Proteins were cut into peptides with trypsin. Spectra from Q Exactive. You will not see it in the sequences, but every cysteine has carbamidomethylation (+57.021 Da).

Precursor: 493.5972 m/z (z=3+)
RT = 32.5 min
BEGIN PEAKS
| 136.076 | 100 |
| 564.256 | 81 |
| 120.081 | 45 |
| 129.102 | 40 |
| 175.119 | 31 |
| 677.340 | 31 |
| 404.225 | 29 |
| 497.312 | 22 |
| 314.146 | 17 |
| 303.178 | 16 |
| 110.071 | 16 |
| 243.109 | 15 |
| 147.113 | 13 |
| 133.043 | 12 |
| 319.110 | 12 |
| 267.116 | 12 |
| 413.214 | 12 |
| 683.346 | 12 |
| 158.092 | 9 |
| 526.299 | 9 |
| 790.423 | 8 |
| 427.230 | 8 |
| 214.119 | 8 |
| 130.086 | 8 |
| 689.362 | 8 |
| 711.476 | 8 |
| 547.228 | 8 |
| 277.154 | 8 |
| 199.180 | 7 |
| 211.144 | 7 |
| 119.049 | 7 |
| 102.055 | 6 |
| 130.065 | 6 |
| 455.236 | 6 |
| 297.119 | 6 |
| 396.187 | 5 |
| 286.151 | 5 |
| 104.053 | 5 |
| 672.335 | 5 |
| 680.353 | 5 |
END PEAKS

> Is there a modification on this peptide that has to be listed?
Modifications to report: none.

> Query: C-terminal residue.
R = arginine.

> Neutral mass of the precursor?
1477.770 Da, which is the difference m/z − 1.00728 multiplied by 3.

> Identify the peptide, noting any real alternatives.
- VNQAIYLICTGAR - almost certain, 99%

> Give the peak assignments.
175.12 y1
303.18 y3
404.23 y4
564.26 y5
677.34 y6
790.42 y7
214.12 b2
413.21 b4
526.30 b5
689.36 b6
158.09 y1-NH3
286.15 y3-NH3
547.23 y5-NH3
396.19 b4-NH3
672.34 b6-NH3
243.11 int. NQ
277.15 int. IY
314.15 int. NQA
427.23 int. NQAI
133.04 imm C(cam)
136.08 imm Y

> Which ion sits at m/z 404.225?
You are looking at y4 at m/z 404.225, which corresponds to the last 4 residues (TGAR), charge 1+.

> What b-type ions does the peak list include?
b2, b4, b5 and b6.